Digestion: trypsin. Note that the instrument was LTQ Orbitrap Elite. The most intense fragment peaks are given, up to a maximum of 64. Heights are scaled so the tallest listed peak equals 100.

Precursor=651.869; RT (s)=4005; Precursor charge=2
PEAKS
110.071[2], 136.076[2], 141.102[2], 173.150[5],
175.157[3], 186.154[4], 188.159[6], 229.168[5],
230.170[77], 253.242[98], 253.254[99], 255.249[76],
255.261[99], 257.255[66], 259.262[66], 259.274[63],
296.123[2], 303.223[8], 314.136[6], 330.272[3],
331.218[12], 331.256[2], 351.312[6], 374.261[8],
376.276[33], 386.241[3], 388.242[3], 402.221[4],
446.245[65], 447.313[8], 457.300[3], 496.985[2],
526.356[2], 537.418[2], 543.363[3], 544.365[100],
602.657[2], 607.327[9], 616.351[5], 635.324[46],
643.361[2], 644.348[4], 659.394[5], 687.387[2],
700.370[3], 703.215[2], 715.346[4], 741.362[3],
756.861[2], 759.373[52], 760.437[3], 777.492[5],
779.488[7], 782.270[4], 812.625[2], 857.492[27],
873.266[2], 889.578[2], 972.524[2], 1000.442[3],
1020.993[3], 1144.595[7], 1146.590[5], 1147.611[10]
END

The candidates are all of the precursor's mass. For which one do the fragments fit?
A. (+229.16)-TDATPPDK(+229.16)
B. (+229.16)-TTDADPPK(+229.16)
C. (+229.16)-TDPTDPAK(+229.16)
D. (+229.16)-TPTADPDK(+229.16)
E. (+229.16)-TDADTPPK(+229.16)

Candidate C: (+229.16)-TDPTDPAK(+229.16).

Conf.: 99%
Assigned peaks: [(230.170, "tag ion"), (296.123, "int. DPT-H2O"), (303.223, "a1"), (314.136, "int. DPT"), (331.218, "b1"), (376.276, "y1"), (446.245, "b2"), (447.313, "y2"), (526.356, "y3-H2O"), (544.365, "y3"), (616.351, "a4"), (643.361, "p-NH3++"), (644.348, "b4"), (659.394, "y4"), (741.362, "b5-H2O"), (759.373, "b5"), (760.437, "y5"), (857.492, "y6"), (972.524, "y7")]